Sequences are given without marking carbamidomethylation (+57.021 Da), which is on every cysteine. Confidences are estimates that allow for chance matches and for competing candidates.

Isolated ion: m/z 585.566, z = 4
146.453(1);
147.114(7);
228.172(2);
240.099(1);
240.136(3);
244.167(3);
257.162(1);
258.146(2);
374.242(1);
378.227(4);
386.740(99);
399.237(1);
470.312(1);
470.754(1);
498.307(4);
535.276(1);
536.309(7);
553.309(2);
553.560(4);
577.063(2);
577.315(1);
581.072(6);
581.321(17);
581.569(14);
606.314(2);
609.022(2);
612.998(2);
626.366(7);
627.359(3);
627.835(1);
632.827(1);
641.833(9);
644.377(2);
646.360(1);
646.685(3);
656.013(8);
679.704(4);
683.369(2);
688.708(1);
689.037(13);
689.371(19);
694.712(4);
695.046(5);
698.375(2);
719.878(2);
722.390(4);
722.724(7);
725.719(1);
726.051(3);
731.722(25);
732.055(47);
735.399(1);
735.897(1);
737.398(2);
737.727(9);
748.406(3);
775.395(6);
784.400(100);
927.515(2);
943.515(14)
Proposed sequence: EQQERLREAAALGDIREVQK (confident, 99%)
Formula: C97H167N33O34; Matched intensity: 79%; Cleavages seen: 13 of 19; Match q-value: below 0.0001
Fragment ions: 147.114: y1, 240.099: b2-H2O, 257.162: y2-H2O, 258.146: y2-NH3, 374.242: y3, 378.227: y6-NH3^2, 386.740: y6^2, 399.237: internal ERL, 470.754: b7^2, 498.307: internal IREV, 535.276: b8^2, 553.309: y19^4, 553.560: y19^4 13C, 581.072: prec-H2O^4, 581.321: prec-H2O^4 13C, 581.569: prec-H2O^4 13C2, 606.314: b10^2, 609.022: y16^3, 612.998: b16^3, 632.827: b11-H2O^2, 641.833: b11^2, 656.013: b17^3, 689.037: b18^3, 689.371: b12-H2O^2, 698.375: b12^2, 731.722: b19^3, 732.055: b19^3 13C, 775.395: b14-H2O^2, 784.400: b6

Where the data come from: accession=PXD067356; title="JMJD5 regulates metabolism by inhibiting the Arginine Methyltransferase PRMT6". Species listed for the study: Homo sapiens and Mus musculus. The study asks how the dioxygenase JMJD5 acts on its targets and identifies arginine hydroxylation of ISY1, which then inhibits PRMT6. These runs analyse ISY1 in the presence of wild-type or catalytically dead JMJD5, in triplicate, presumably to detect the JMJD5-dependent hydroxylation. The sample: genotype: JMJD5 wild type. Enzyme used for proteolysis: trypsin. Tandem mass spectra were obtained on Orbitrap Fusion Lumos by means of HCD fragmentation.